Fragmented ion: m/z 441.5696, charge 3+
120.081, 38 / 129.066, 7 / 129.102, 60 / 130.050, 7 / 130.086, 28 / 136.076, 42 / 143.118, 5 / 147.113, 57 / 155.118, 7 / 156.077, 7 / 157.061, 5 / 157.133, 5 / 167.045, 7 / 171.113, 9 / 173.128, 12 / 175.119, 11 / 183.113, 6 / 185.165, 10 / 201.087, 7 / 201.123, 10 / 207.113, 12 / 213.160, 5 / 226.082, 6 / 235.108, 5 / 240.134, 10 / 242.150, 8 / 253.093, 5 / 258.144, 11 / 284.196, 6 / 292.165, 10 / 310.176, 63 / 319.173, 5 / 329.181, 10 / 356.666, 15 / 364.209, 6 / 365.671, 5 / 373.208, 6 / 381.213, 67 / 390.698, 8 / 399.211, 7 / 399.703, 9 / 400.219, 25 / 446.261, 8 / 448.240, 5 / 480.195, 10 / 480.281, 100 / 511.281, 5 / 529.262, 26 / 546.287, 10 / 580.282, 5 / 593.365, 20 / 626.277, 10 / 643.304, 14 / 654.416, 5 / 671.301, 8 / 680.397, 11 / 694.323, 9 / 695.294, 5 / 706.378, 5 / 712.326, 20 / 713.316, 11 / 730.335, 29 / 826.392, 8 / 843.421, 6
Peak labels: y4 480.281, y3 381.213, y2 310.176, y1-H2O 129.102, y1 147.113, immonium Y 136.076, b7 730.335, y1-NH3 130.086, b5 529.262, b4 400.219, y5 593.365, b7-H2O 712.326, b7-H2O^2 356.666, b6 643.304, int. AY-CO 207.113, int. SL-CO 173.128, y6 680.397, b7-NH3 713.316, b2 258.144, b6-NH3 626.277, b3 329.181, b2-H2O 240.134, int. SL 201.123, y2-H2O 292.165, int. LV-CO 185.165, int. VA 171.113, b8-NH3 826.392, int. EA 201.087, b8 843.421, int. SL-H2O 183.113, int. LVA 284.196, int. LV 213.160, int. AY 235.108, int. VA-CO 143.118, b11-NH3^2 580.282, b7^2 365.671
Best candidate: KEAAENSLVAYK - high, 99%
Chemical formula: C58H95N15O20
Calculated monoisotopic mass: 1321.6878 Da
Matched intensity: 77%
Neutral mass: 1321.687 Da
Order not shown by the fragments: K1-E2

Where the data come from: Organism(s): Homo sapiens. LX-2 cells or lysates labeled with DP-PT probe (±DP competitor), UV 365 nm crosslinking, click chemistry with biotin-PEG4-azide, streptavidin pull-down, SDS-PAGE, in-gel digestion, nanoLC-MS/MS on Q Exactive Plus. Experimental condition: strain: LX-2; material: hepatic stellate cell lysate (in vitro labeling); comparison: 10 µM DP-PT probe versus 10 µM DP-PT probe plus 50 µM DP. Protein cleavage by trypsin. Fragmentation was done with HCD.